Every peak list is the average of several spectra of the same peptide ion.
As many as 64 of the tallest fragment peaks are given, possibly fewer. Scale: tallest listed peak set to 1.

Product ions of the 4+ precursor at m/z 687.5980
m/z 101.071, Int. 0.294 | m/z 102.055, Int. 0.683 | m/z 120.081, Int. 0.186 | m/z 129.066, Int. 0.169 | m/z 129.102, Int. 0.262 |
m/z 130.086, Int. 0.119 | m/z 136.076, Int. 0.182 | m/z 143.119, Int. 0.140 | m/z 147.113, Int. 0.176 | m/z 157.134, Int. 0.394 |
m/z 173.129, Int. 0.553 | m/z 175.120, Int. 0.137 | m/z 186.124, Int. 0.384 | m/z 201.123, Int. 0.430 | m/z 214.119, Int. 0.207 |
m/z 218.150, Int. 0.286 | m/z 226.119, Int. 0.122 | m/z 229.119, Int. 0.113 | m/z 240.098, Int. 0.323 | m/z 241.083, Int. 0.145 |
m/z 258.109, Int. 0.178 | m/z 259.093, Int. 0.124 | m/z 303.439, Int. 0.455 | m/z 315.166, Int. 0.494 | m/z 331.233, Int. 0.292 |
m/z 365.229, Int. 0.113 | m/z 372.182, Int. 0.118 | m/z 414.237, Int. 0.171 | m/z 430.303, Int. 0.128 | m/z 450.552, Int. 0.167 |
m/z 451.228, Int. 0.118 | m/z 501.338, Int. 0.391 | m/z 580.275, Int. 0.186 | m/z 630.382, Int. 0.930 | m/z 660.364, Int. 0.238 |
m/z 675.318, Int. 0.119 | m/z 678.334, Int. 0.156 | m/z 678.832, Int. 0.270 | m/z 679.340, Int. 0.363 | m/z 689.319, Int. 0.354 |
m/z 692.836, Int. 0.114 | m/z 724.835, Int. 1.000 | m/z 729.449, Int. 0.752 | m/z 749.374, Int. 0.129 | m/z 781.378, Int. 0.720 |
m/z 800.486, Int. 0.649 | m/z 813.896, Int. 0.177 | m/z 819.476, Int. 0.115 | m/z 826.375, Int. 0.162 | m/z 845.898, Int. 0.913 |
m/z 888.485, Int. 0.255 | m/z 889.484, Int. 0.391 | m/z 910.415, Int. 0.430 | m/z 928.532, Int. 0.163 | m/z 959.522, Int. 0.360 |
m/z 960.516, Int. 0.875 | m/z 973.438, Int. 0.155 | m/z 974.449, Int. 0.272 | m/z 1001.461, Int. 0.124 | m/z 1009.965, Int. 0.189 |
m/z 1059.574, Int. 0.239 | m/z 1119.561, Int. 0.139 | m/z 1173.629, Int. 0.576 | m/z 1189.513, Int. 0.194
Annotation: y(1)+ +K at 147.11; y(2)+ +A at 218.15; y(3)+ +L at 331.23; y(4)+ +V at 430.30; y(5)+ +A at 501.34; y(6)+ +E at 630.38; y(7)+ +V at 729.45; y(7)++ at 365.23; y(8)+ +A at 800.49; y(9)+ +Q at 928.53; b(3)+ +NKE at 372.18; b(11)++ at 689.32; b(12)++ +A at 724.84; b(13)++ +L at 781.38; b(14)++ +E at 845.90; b(15)++ +E at 910.42; b(16)++ +Q at 974.45; b(17)++ +A at 1009.97; y(1)-H2O+ at 129.10; y(1)-NH3+ at 130.09; y(2)-NH3+ at 201.12; b(2)-NH3+ at 226.12; b(17)-NH3++ at 1001.46; NV-CO internal at 186.12; NV internal at 214.12; VE internal at 229.12; EQ-H2O internal at 240.10; EE-H2O internal at 241.08; EQ internal at 258.11; EE internal at 259.09; Imm-Q at 101.07; Imm-E at 102.06
Sequence: NKELM(ox)DNM(ox)RNVALEEQAVEAVLAK
Estimated confidence: secure
Chemical formula: C114H195N33O41S2; Explained intensity: 58%; Cleavages seen: 14 of 23; Protein's organism: Escherichia coli

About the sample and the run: Sampled organism(s): Escherichia coli. Peptides were fragmented with HCD.